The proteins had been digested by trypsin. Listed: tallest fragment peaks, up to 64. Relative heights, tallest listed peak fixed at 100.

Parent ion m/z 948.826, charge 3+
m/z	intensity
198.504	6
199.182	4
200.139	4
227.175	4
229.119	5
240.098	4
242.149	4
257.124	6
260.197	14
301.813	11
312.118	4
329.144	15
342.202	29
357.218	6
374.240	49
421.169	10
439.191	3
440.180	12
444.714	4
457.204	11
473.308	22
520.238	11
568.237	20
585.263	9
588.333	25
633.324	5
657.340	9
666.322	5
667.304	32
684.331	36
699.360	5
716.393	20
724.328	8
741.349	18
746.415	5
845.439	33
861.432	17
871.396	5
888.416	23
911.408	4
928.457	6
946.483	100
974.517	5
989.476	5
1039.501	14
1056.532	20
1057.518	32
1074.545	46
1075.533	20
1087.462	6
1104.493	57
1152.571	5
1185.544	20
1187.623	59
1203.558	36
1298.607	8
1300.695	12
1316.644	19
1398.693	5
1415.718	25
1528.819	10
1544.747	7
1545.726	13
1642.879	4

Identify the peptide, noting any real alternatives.
QAEQQVGFTDVLLDLLQTEQDVNLK, 0.99

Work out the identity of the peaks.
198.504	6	?
199.182	4	int LL-CO
200.139	4	?
227.175	4	int LL
229.119	5	int LD
240.098	4	?
242.149	4	int LQ
257.124	6	int QQ
260.197	14	y2
301.813	11	?
312.118	4	b3-NH3
329.144	15	b3
342.202	29	int LLD
357.218	6	y3-NH3
374.240	49	y3
421.169	10	int GFTD
439.191	3	b4-H2O
440.180	12	b4-NH3
444.714	4	?
457.204	11	b4
473.308	22	y4
520.238	11	?
568.237	20	b5-NH3
585.263	9	b5
588.333	25	y5
633.324	5	?
657.340	9	?
666.322	5	b6-H2O
667.304	32	b6-NH3
684.331	36	b6
699.360	5	y6-NH3
716.393	20	y6
724.328	8	b7-NH3
741.349	18	b7
746.415	5	?
845.439	33	y7
861.432	17	?
871.396	5	b8-NH3
888.416	23	b8
911.408	4	?
928.457	6	y8-H2O
946.483	100	y8
974.517	5	?
989.476	5	b9
1039.501	14	?
1056.532	20	y9-H2O
1057.518	32	y9-NH3
1074.545	46	y9
1075.533	20	?
1087.462	6	b10-NH3
1104.493	57	b10
1152.571	5	?
1185.544	20	b11-H2O
1187.623	59	y10
1203.558	36	b11
1298.607	8	?
1300.695	12	y11
1316.644	19	b12
1398.693	5	y12-NH3
1415.718	25	y12
1528.819	10	y13
1544.747	7	b14
1545.726	13	?
1642.879	4	?

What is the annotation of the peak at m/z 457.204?
The ion b4 gives the peak at m/z 457.204; it corresponds to the first 4 residues (QAEQ), charge 1+.

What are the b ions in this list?
b3, b4, b5, b6, b7, b8, b9, b10, b11, b12 and b14.

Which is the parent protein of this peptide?
Importin N-terminal domain-containing protein (SMACR_05388, A0A8S8ZIZ8), residues 30 to 54.